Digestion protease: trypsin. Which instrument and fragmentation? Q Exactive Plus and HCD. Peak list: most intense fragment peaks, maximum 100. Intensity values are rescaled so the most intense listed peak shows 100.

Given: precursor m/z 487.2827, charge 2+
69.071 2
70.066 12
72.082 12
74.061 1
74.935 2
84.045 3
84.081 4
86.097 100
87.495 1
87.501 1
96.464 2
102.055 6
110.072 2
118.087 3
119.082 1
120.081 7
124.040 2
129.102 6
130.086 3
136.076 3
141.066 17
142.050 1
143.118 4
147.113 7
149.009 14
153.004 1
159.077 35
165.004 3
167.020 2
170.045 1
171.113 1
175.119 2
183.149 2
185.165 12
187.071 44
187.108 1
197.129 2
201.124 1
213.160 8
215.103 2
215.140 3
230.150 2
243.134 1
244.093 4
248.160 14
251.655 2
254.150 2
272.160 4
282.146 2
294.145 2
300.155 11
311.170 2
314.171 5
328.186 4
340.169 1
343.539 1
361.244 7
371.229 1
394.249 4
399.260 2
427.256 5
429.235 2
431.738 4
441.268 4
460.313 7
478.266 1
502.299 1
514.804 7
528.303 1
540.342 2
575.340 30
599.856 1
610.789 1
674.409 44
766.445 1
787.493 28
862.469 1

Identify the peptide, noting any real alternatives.
GEIVDVITK (99%)

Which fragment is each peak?
- 72.08: imm V
- 74.06: imm T
- 84.05: imm E-H2O
- 84.08: imm K-NH3
- 86.10: imm L/I
- 102.06: imm E
- 129.10: y(1)-H2O
- 130.09: y(1)-NH3
- 147.11: y(1)
- 159.08: a(2)
- 185.17: int IV-CO
- 187.07: b(2)
- 187.11: int VD-CO
- 197.13: int IT-H2O
- 213.16: int IV
- 215.10: int VD
- 215.14: int IT
- 230.15: y(2)-H2O
- 243.13: int EI
- 248.16: y(2)
- 272.16: a(3)
- 282.15: b(3)-H2O
- 300.16: b(3)
- 314.17: int VDV
- 328.19: int IVD
- 361.24: y(3)
- 394.25: y(7)^2
- 427.26: int IVDV
- 429.24: int DVIT
- 460.31: y(4)
- 575.34: y(5)
- 674.41: y(6)
- 787.49: y(7)

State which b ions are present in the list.
b2 and b3.